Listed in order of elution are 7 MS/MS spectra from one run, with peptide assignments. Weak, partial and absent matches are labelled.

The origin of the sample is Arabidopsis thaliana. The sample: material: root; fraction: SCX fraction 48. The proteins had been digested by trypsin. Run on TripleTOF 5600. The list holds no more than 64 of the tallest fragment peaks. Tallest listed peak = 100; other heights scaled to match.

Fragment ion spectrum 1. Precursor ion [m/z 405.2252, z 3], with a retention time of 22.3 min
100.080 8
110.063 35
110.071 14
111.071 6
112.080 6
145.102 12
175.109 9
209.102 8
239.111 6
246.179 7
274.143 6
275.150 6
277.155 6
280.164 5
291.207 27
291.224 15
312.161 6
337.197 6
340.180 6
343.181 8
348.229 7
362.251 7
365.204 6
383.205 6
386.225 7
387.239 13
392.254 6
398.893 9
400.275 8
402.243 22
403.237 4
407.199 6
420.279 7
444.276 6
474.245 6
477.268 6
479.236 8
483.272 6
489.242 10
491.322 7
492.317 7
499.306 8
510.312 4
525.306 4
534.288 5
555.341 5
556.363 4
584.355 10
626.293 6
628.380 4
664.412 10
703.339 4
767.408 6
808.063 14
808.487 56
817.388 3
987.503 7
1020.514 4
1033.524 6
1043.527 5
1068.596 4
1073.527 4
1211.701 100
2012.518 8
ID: no reliable match
Measured neutral mass: 1212.654 Da

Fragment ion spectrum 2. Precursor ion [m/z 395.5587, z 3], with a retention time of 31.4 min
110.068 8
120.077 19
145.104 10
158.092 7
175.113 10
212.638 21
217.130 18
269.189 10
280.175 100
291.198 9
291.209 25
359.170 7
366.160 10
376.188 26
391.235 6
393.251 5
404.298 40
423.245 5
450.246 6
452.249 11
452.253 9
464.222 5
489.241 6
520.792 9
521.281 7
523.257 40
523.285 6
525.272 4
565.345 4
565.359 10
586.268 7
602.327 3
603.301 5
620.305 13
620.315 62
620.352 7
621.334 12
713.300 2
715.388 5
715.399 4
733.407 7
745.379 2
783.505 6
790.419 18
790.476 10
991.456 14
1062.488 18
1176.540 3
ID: unknown
Measured neutral mass: 1183.654 Da

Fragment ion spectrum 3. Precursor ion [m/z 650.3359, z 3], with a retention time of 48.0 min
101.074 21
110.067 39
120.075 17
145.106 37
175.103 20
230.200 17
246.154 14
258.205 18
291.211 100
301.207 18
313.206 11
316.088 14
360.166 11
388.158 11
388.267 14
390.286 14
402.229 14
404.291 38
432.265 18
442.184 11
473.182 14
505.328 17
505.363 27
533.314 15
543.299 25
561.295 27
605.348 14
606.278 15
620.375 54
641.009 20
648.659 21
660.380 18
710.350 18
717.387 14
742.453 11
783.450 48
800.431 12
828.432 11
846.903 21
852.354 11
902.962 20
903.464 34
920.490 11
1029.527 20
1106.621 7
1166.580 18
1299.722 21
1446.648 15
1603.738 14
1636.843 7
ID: unidentified
Measured neutral mass: 1947.986 Da

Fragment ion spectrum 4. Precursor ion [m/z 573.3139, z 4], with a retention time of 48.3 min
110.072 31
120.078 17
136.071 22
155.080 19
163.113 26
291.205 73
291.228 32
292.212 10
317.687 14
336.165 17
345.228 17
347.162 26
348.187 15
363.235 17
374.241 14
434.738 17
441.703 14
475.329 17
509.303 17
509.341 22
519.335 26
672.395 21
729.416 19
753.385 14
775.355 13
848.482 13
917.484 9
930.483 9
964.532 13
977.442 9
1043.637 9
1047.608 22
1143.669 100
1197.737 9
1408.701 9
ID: no reliable match
Measured neutral mass: 2289.226 Da

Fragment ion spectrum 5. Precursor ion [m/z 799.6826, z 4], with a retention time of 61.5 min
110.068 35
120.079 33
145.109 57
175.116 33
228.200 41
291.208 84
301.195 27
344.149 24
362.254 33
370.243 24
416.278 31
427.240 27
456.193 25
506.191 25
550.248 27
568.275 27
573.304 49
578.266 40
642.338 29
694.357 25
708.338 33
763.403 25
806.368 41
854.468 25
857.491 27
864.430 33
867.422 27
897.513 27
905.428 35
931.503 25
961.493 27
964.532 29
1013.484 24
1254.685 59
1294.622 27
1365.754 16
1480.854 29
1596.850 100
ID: unassigned
Measured neutral mass: 3194.701 Da

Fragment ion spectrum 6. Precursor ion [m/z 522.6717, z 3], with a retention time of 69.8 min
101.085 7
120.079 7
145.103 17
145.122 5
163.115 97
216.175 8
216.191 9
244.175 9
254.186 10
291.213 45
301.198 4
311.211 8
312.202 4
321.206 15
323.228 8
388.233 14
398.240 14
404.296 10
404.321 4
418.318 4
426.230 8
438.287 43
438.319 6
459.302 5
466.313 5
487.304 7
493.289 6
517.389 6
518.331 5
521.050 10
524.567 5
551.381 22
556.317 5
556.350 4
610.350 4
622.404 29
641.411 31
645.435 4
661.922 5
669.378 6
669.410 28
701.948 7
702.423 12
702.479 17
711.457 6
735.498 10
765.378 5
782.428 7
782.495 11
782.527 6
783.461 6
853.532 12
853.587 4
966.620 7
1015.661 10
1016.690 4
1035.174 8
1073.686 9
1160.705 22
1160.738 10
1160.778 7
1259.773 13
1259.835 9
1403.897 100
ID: no confident match
Measured neutral mass: 1564.993 Da

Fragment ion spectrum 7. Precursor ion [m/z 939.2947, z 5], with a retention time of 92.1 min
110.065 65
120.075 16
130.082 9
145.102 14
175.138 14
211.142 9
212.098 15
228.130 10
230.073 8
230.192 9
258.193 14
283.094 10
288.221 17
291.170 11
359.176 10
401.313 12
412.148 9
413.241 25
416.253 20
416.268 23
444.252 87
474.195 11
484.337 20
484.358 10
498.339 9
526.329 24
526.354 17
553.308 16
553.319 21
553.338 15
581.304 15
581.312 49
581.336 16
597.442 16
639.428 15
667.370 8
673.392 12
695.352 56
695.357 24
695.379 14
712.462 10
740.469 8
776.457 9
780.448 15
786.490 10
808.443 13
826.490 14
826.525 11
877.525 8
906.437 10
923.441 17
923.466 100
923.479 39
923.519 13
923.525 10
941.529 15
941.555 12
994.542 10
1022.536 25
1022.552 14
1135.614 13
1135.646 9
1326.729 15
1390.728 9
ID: no reliable match
Measured neutral mass: 4691.437 Da